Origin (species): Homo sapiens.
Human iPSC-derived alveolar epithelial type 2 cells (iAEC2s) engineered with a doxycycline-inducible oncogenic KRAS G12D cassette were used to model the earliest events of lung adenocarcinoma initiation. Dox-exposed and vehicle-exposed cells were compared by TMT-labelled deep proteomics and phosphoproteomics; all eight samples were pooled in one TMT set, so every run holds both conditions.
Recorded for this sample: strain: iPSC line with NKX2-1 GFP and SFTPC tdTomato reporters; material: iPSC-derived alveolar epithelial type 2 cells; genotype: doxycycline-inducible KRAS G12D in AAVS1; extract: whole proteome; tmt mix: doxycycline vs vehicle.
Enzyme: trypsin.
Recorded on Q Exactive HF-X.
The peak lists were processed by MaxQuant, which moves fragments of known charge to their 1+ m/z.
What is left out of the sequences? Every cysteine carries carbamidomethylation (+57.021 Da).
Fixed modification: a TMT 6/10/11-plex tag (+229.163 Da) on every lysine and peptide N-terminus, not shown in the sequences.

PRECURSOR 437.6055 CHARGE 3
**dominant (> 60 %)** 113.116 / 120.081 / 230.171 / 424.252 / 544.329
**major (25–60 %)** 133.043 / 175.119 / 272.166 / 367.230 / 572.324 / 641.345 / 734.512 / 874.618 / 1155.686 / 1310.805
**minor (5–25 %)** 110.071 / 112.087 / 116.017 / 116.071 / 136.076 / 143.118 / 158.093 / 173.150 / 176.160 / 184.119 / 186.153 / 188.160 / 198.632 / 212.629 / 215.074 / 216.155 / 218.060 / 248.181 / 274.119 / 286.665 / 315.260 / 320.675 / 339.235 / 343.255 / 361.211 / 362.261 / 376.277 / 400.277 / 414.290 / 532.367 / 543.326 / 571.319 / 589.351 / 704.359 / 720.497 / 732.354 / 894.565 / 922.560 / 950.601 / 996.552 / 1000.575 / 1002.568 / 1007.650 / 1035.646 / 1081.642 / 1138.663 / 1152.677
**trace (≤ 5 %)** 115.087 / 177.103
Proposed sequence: MFGKLTR (prob. 90%)
Chemical formula: C54[13C]8H105N13[15N]2O13S
Calculated mass: 1309.7946 Da
Share of listed intensity explained: 26%
Bond coverage: 4 of 6
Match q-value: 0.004
Protein match: G patch domain-containing protein 1 (GPATCH1, Q9BRR8)
Location: 602-608
Neutral mass: 1309.795 Da
Interpreted peaks:
* 112.087 = imm(R-NH3)
* 120.081 = imm(F)
* 158.093 = y(1)-NH3
* 175.119 = y(1)
* 230.171 = cleaved tag
* 361.211 = b(1)
* 894.565 = a(4)
* 922.560 = b(4)
* 950.601 = y(6)
* 1007.650 = a(5)
* 1035.646 = b(5)
* 1310.805 = parent